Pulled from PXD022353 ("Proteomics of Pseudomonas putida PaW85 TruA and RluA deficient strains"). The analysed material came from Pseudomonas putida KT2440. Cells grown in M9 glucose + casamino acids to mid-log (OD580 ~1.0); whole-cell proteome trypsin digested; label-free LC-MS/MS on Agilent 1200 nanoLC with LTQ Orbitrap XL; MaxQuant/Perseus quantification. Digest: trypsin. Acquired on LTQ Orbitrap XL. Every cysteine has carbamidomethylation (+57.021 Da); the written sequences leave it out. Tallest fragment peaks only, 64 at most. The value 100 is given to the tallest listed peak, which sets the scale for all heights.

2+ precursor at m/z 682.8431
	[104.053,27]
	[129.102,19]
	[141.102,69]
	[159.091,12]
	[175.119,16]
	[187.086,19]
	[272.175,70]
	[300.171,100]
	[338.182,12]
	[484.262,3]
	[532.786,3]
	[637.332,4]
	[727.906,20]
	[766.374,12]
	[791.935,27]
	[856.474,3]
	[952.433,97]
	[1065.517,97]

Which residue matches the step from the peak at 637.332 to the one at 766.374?
Gap of 129.042 observed, consistent with residue mass 129.043 for glutamate (E).

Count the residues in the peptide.
A total of 11 residues.

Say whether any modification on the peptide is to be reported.
No, none to report.

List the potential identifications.
LWIGEEAVEYR
Assignment confidence: 99%
Other contenders: none

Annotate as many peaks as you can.
ion	m/z
W immonium	159.091
y1	175.119
a2	272.175
b2	300.171
y2	338.182
y5	637.332
y6	766.374
y8	952.433
y9	1065.517

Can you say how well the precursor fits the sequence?
The theoretical value, m/z 682.8459, yields a relative error of -4.1 ppm.